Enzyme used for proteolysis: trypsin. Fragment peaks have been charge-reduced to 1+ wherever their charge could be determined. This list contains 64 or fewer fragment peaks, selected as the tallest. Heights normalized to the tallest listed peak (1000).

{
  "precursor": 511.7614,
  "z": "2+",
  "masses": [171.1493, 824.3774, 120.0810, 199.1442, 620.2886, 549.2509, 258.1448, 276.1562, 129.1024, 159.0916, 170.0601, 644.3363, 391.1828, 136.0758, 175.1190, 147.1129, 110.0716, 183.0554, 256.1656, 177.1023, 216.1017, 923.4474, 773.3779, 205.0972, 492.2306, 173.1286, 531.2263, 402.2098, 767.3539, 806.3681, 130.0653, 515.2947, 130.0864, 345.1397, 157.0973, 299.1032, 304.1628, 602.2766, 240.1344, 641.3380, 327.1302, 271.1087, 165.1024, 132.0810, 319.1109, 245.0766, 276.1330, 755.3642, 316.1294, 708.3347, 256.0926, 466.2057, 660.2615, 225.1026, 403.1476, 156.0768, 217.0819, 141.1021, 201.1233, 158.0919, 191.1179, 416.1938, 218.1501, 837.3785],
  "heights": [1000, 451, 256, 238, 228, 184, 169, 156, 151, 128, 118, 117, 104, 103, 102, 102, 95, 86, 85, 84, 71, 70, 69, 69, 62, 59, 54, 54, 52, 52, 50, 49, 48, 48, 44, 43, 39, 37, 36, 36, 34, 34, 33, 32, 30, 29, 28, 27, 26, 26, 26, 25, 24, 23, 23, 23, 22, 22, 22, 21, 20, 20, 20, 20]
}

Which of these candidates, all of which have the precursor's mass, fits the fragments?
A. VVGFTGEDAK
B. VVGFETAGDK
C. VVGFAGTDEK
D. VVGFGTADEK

Candidate C.

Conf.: very strong, 99%
Peak annotations:
120.0810: imm(F)
129.1024: y1-H2O
130.0864: y1-NH3
147.1129: y1
157.0973: int VG
171.1493: a2
177.1023: int GF-CO
199.1442: b2
205.0972: int GF
217.0819: int TD
245.0766: int DE
256.1656: b3
258.1448: y2-H2O
276.1330: int GFA
276.1562: y2
304.1628: int VGF
345.1397: int AGTD
391.1828: y3
403.1476: int GTDE
492.2306: y4
549.2509: y5
602.2766: y6-H2O
620.2886: y6
767.3539: y7
806.3681: y8-H2O
824.3774: y8
923.4474: y9